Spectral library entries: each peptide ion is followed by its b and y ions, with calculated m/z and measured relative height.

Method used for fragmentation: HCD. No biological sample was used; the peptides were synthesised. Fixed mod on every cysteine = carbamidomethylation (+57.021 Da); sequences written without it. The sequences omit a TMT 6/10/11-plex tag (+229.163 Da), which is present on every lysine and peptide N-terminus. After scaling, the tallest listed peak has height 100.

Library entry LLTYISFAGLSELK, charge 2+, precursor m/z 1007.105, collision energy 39
343.2543   100 <b1+>
376.2757   74 <y1+>
456.3383   59 <b2+>
489.3598   42 <y2+>
557.3860   61 <b3+>
618.4024   13 <y3+>
705.4344   22 <y4+>
720.4493   40 <b4+>
818.5185   5 <y5+>
833.5334   21 <b5+>
875.5400   17 <y6+>
920.5654   15 <b6+>
946.5771   12 <y7+>
1067.6338   3 <b7+>
1093.6455   6 <y8+>
1138.6710   6 <b8+>
1180.6775   12 <y9+>
1195.6924   5 <b9+>
1293.7616   5 <y10+>
1308.7765   2 <b10+>
1456.8250   2 <y11+>
1557.8726   2 <y12+>

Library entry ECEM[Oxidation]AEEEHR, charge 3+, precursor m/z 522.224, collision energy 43
156.5926   6 <y2++>
175.1190   64 <y1+>
312.1779   62 <y2+>
359.2128   45 <b1+>
385.6750   1 <y6++>
441.2205   23 <y3+>
519.2435   90 <b2+>
570.2631   50 <y4+>
648.2861   100 <b3+>
699.3057   33 <y5+>
770.3428   31 <y6+>
795.3215   12 <b4+>
866.3586   2 <b5+>

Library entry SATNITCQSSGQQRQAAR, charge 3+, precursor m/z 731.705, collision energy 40
175.1190   61 <y1+>
246.1561   9 <y2+>
317.2022   24 <b1+>
388.2393   14 <b2+>
445.2518   19 <y4+>
457.7494   7 <y8++>
489.2870   16 <b3+>
501.2654   5 <y9++>
544.7814   4 <y10++>
601.3528   3 <y5+>
603.3300   100 <b4+>
688.8260   7 <y12++>
716.4140   40 <b5+>
739.3499   7 <y13++>
795.8919   4 <y14++>
817.4617   19 <b6+>
852.9133   9 <y15++>
903.4372   10 <y16++>
938.9603   15 <b15++>
974.4788   10 <b16++>
977.4924   7 <b7+>
1009.9974   20 <b17++>